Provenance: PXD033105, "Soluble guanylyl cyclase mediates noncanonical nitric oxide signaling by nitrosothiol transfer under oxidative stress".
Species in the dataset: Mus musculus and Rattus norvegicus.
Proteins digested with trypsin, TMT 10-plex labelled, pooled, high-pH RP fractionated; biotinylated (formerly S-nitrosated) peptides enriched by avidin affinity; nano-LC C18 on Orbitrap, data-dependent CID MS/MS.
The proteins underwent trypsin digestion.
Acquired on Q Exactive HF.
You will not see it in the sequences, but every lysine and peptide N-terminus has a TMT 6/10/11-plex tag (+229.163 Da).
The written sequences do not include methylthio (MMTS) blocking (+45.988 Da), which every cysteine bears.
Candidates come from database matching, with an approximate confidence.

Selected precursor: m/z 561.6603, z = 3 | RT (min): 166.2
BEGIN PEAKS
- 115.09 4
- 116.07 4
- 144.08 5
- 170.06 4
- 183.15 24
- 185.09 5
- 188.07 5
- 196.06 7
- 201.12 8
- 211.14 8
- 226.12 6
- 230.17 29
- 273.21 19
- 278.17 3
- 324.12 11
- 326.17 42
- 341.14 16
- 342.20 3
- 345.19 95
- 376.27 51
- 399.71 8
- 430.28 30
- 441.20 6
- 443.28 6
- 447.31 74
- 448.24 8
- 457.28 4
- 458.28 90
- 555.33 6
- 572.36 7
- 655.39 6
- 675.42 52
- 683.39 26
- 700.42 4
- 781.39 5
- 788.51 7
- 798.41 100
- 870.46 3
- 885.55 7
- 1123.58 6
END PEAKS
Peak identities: y1 +K 376.27, y2 +A 447.31, y4 +DL 675.42, y5 +L 788.51, y6 +P 885.55, y6++ 443.28, b1 +D 345.19, b2 +L 458.28, b3 +P 555.33, b4 +Q 683.39, b5 +D 798.41, b8 +PLD 1123.58, b5-NH3 781.39, a2 430.28, a4 655.39, int(LP-CO) 183.15, int(LP) 211.14, int(PQ) 226.12, int(DPL) 326.17, int(PQD) 341.14, int(LDL) 342.20, int(DPLD) 441.20, tag ion 230.17
Peptide: DLPQDPLDLAK (very strong)
Chemical formula: C70[13C]8H129N15[15N]2O23
Theoretical neutral mass: 1681.9656 Da
Order not fixed by the main ion series: none